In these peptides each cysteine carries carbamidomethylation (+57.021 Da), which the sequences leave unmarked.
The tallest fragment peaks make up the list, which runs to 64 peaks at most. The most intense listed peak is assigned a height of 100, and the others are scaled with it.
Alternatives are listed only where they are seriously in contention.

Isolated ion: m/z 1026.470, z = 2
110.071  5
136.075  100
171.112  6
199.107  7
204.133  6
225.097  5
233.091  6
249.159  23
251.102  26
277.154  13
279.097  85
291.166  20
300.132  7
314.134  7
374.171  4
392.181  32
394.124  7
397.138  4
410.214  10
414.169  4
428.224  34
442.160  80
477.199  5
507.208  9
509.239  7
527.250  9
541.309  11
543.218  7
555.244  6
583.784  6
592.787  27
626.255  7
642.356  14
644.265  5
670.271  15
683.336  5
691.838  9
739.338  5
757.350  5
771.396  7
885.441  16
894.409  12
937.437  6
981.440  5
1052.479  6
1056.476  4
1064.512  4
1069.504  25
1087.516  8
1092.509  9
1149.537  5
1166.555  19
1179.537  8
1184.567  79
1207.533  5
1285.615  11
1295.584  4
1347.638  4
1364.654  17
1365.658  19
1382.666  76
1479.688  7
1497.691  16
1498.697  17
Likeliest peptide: YDYIDPTPW(+15.99)NETIHSGK, probability 0.90
Formula: C93H130N22O31
Theoretical neutral mass: 2050.9272 Da
Matched intensity: 88%
Precursor neutral mass: 2050.925 Da
Peaks accounted for:
ion	m/z
imm H	110.07
imm Y	136.08
int PT-CO	171.11
int PT	199.11
y_2	204.13
int HS	225.10
int YI-CO	249.16
a_2	251.10
int YI	277.15
b_2	279.10
y_3	291.17
int PW(+15.99)	300.13
int DPT	314.13
int DYI	392.18
y_4-H2O	410.21
a_3	414.17
y_4	428.22
b_3	442.16
int DYID	507.21
a_4	527.25
y_5	541.31
int PW(+15.99)NE	543.22
b_4	555.24
y_10-H2O++	583.78
y_10++	592.79
y_6	642.36
int PW(+15.99)NET	644.27
b_5	670.27
y_12++	691.84
int PW(+15.99)NETI	757.35
y_7	771.40
y_8	885.44
y_9-H2O	1069.50
y_9	1087.52
y_10-H2O	1166.56
y_10	1184.57
y_11	1285.62
y_12-H2O	1364.65
y_12-H2O M+1	1365.66
y_12	1382.67
y_13-H2O	1479.69
y_13	1497.69
y_13 M+1	1498.70

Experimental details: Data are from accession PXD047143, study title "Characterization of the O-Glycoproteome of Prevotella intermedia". The material is from Prevotella intermedia ATCC 25611 = DSM 20706. Conditions of this sample: strain: ATCC 25611. Cleaved with trypsin. For these measurements the instrument was Orbitrap Fusion Lumos.